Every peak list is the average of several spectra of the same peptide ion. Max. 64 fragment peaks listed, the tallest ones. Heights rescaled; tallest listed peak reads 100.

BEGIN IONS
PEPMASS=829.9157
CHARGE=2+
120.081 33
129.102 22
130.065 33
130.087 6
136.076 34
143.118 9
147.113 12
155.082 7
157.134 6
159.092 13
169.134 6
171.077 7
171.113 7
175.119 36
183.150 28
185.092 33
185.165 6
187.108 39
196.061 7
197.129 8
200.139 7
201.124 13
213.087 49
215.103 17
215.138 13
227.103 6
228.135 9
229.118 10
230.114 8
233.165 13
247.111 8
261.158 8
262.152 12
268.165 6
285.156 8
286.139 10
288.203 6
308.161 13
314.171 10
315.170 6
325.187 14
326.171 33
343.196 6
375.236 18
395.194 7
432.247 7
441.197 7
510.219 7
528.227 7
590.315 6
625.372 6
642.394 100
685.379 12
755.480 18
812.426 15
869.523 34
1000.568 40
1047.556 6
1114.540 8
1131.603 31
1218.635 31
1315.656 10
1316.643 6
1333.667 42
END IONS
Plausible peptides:
1) DPLN[Deamidated]SMMNIPAVLSR - near certain, 99%
Modified residues: deamidation on N4 | Molecular formula: C70H119N19O23S2 | Intensity explained: 58% | Cleavages seen: 11 of 14 | Protein match: NADH-quinone oxidoreductase subunit L (nuoL, P33607) | Residues whose order the peaks leave open: D1-P2, P10-V12
Explained peaks:
y6 642.394
b2 213.087
y12 1333.667
y9 1000.568
y1 175.119
y8 869.523
a2 185.092
b3 326.171
y11 1218.635
y10 1131.603
y7 755.480
y3 375.236
internal-NIP 325.187
b3-H2O 308.161
internal-LS 201.124
y2 262.152
internal-LN[Deamidated] 229.118
y12-H2O 1315.656
internal-NI 228.135
internal-AV-CO 143.118
b5-H2O 510.219
b5 528.227
internal-NI-CO 200.139
b4 441.197
internal-AV 171.113
internal-PAV 268.165
y6-NH3 625.372
y12-NH3 1316.643

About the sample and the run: This one is from Escherichia coli. Ions fragmented via HCD.